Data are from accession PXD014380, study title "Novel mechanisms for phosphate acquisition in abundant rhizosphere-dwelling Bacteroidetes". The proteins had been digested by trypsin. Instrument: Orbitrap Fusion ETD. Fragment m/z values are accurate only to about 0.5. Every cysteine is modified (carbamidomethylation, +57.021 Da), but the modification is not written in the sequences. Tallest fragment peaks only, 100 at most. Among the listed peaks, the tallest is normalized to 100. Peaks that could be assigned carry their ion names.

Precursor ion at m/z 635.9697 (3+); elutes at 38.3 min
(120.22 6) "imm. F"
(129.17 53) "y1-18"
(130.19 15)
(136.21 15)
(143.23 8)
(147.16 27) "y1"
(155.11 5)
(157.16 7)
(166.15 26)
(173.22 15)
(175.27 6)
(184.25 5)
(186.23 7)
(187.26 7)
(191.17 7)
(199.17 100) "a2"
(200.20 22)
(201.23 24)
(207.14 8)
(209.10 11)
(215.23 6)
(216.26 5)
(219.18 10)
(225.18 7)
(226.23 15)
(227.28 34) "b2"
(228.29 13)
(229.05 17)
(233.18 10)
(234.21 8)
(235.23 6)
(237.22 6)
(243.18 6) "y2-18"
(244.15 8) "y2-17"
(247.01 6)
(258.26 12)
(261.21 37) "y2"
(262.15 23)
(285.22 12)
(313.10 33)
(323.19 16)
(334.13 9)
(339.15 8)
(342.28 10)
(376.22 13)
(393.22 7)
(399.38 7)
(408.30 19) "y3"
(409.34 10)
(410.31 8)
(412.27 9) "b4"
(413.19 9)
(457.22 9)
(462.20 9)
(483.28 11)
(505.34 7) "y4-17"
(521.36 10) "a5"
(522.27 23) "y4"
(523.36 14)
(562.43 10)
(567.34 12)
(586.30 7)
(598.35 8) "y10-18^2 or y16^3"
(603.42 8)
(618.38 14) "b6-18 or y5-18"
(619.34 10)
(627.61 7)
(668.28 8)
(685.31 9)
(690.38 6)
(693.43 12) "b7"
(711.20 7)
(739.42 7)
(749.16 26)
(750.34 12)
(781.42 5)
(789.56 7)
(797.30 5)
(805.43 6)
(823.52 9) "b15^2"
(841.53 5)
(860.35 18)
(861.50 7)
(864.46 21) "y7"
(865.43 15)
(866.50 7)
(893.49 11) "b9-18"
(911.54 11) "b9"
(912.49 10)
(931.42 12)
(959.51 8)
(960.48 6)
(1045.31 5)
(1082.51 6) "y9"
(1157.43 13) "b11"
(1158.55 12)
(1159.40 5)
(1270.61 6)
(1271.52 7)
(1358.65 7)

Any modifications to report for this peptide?
Negative.

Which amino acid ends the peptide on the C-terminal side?
Lysine, K.

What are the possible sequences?
#1 IIANHSGMSMDINNFNK | 99%

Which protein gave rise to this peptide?
Carbohydrate-binding family 6 protein (NU08_3368, A0A444VW41, Flavobacterium anhuiense), residues 573 to 589 (shared; other genes: 2).

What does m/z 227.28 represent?
The ion b2 gives the peak at m/z 227.28; it corresponds to the first 2 residues (II), charge 1+.

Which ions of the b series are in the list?
b2, b4, b7, b9, b11 and b15.